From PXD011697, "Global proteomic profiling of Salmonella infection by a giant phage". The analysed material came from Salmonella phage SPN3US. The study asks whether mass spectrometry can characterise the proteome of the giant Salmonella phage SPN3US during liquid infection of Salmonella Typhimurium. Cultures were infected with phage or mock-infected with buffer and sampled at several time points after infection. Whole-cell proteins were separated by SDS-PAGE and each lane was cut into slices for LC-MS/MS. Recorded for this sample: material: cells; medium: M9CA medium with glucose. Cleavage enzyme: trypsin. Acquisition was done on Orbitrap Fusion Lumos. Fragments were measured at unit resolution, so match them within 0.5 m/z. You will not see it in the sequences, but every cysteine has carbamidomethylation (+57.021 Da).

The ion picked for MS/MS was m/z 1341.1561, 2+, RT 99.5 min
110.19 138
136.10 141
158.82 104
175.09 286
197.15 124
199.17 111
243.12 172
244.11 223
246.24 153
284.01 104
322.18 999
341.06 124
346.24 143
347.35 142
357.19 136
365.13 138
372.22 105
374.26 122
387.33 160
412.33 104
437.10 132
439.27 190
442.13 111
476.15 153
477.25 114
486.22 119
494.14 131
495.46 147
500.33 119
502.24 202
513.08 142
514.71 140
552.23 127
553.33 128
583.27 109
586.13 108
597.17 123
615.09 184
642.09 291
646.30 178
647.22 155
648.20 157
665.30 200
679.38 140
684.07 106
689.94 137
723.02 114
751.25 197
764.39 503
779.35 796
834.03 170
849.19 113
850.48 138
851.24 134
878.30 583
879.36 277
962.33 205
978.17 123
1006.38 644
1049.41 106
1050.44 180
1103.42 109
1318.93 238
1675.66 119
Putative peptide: (+26.02)-TAEGGAEHVQPITGESIVDVLDDFR - 60%
Annotated peaks:
mz,ion
322.18,y2
779.35,b8
1006.38,b10
878.30,b9
764.39,y6
642.09,b7
175.09,y1
879.36,y7
665.30,y5
751.25,a8
648.20,y5-NH3
513.08,b6
850.48,a9
110.19,imm. H
357.19,a4
437.10,y3
552.23,y4
199.17,b2
442.13,b5
1103.42,b11